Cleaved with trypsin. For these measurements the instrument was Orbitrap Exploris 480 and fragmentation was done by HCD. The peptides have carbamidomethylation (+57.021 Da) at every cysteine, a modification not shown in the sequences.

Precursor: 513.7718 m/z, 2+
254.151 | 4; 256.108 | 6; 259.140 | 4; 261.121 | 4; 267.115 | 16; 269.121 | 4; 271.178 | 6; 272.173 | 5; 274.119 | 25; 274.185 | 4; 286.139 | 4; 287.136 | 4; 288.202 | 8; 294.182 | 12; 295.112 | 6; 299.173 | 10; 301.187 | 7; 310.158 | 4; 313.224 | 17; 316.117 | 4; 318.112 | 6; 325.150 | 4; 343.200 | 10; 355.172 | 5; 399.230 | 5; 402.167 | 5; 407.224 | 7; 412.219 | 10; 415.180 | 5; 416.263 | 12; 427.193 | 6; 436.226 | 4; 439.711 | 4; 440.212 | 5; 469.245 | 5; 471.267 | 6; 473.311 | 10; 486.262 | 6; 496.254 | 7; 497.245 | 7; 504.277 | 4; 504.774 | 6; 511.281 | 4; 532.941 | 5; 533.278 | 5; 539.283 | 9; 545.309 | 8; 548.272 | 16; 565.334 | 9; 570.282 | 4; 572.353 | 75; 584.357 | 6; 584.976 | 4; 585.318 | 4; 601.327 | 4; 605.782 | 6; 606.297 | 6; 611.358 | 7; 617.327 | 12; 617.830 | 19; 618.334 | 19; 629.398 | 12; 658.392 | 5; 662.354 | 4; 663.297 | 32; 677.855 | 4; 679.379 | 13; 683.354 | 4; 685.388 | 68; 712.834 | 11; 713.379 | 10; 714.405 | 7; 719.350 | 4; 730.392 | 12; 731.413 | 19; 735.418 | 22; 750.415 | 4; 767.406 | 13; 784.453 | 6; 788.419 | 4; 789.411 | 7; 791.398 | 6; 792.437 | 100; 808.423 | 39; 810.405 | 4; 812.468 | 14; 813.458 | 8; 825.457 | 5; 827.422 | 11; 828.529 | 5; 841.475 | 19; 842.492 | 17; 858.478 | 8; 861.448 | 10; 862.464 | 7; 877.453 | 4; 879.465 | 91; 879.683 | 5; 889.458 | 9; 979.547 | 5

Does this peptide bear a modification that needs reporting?
None.

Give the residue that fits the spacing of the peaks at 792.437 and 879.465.
A difference of 87.028 is observed; it matches serine (S), residue mass 87.032.

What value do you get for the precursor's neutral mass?
Subtract 1.00728 from the m/z and multiply the result by 2: 1025.529 Da.

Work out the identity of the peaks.
y2: 288.202
y3: 416.263
y5: 572.353
y6: 735.418
y7: 792.437
y8: 879.465
y2-17: 271.178
y3-17: 399.230
y8-18: 861.448
b3-18: 274.119
precursor-18^2+: 504.774

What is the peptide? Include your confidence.
FSGYGVQLR (prob. 99%)

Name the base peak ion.
m/z 792.437 is due to y7, that is, the last 7 residues (GYGVQLR), charge 1+.

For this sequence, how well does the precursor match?
Calc. m/z 513.7720, error -0.4 ppm.